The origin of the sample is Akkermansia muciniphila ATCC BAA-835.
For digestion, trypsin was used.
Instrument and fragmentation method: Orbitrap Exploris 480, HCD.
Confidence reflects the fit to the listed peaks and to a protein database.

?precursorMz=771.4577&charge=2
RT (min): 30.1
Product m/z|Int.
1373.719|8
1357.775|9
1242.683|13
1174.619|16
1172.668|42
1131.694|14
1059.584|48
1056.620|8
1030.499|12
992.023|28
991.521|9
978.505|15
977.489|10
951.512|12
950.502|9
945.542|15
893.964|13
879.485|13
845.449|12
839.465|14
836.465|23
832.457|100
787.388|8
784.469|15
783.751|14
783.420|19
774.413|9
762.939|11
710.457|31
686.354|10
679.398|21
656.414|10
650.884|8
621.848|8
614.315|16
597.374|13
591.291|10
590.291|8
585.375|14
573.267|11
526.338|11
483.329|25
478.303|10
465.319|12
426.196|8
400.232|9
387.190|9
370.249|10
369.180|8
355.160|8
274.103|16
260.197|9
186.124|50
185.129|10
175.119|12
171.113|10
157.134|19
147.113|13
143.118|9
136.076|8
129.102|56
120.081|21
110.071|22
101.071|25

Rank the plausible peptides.
AIGKINIPQEAFIK (secure)

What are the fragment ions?
- y7, 832.457
- y1-H2O, 129.102
- y9, 1059.584
- y10, 1172.668
- b7, 710.457
- imm. Q, 101.071
- b5, 483.329
- y12²⁺, 679.398
- imm. F, 120.081
- a2, 157.134
- y8, 945.542
- b6, 597.374
- y1, 147.113
- b5-H2O, 465.319
- precursor-NH3²⁺, 762.939
- int(PQEAF), 573.267
- y4, 478.303
- int(PQEAFI), 686.354
- b4, 370.249
- b2, 185.129
- y12, 1357.775
- y2, 260.197
- y11²⁺, 650.884
- int(PQEA), 426.196
- int(PQE), 355.160
Probably mixed in: GDTLVIHPGEHAVSLALMGEGSKQAPVTIR, 4+, precursor 771.66. Ions: y1 175.119, b3 274.103, b4 387.190, y5 585.375, y6 656.414, y7 784.469, y10 1056.620, y12 1242.683, y13 1373.719